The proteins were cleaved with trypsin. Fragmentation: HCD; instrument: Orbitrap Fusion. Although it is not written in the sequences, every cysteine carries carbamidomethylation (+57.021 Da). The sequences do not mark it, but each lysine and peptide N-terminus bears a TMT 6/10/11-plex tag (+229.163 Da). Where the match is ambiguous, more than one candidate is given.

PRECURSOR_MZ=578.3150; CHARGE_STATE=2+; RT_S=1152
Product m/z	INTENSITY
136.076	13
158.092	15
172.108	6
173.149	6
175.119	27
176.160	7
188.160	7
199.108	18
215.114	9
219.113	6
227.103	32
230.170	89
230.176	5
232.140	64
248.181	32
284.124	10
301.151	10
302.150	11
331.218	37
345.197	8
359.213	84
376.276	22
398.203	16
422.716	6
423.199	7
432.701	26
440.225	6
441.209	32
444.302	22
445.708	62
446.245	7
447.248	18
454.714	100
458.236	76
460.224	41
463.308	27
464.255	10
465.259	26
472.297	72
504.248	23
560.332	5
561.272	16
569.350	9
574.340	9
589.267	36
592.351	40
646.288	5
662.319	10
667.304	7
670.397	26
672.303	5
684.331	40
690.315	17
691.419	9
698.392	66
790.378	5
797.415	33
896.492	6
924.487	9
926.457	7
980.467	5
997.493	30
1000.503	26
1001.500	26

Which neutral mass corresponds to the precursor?
By the relation M = (m/z − 1.00728) × 2, M is 1154.615 Da.

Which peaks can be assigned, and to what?
y1 (175.119), y2 (232.140), y4 (458.236), y6 (684.331), y7 (797.415), b1 (359.213), b2 (472.297), b3 (569.350), b4 (698.392), b6 (924.487), y1-NH3 (158.092), y2-NH3 (215.114), y4-H2O (440.225), y4-NH3 (441.209), y6-NH3 (667.304), a1 (331.218), a2 (444.302), a4 (670.397), a6 (896.492), PEG internal (284.124), whole tag (230.170)

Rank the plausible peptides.
ELPEPEGR
Confidence: firm

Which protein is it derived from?
SH2 domain containing 5 (Sh2d5, A0A096MJD8), residues 272 to 279.

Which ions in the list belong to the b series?
b1, b2, b3, b4 and b6.